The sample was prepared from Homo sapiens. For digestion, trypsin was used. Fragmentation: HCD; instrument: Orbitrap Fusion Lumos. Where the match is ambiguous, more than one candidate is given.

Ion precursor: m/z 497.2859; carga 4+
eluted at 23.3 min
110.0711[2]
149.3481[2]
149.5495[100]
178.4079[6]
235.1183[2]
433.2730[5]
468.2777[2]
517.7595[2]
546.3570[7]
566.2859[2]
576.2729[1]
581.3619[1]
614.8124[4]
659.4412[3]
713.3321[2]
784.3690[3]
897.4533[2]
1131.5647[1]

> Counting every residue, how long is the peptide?
Residues: 16.

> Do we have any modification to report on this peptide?
Reportable modification: yes; a TMTpro tag on the N-terminus.

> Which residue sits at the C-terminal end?
R (arginine).

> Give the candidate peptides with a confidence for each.
- [TMTpro]-QLIVPPHLAHGESGAR (0.99)

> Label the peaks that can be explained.
110.0711: immonium H, 433.2730: b1, 517.7595: y10²⁺, 546.3570: b2, 566.2859: y11²⁺, 576.2729: y6, 614.8124: y12²⁺, 659.4412: b3, 713.3321: y7, 784.3690: y8, 897.4533: y9, 1131.5647: y11

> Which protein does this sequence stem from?
Peptidyl-prolyl cis-trans isomerase FKBP10 (FKBP10, Q96AY3), residues 453 to 468.